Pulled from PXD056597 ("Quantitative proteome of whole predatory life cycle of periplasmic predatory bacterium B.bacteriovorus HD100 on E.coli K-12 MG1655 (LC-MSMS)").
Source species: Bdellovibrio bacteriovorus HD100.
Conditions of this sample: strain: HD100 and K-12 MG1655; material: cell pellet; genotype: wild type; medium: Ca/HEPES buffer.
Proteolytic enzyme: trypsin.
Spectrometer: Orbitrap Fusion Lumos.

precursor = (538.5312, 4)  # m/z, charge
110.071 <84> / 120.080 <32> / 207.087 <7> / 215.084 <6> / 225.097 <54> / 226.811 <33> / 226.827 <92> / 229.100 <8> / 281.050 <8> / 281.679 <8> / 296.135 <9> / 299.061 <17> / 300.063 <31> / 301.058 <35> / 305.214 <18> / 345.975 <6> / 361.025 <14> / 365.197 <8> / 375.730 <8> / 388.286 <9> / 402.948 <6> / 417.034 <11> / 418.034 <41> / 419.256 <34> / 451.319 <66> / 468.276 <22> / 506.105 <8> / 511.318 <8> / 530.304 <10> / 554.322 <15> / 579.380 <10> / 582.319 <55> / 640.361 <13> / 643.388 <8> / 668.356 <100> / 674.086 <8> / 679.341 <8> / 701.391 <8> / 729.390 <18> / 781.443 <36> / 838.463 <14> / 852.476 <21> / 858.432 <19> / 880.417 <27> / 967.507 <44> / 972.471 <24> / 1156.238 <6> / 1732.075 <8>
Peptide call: [TMTpro]-NYFENPMIGSDQK[TMTpro]
Assignment confidence: almost certain, 99%
Modified residues: a TMTpro tag on the N-terminus and a TMTpro tag on K13
Molecular formula: C83[13C]14H149N19[15N]4O29S
Theoretical neutral mass: 2150.0963 Da
Mass error: -0.3 ppm
Bonds covered: 9 of 12
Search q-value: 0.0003
Source protein: ATP synthase subunit delta (atpH, Q6MGM4)
Residues: 46-58
Protein's organism: Bdellovibrio bacteriovorus
Neutral mass: 2150.096 Da
Order not fixed by the main ion series: P6-I8, S10-D11
Peak assignments: 451.319 = y1, 579.380 = y2, 781.443 = y4, 838.463 = y5, 419.256 = b1, 582.319 = b2, 729.390 = b3, 858.432 = b4, 972.471 = b5, 281.679 = y2-NH3^2+, 554.322 = a2, 701.391 = a3, 120.080 = imm. F, 305.214 = cleaved tag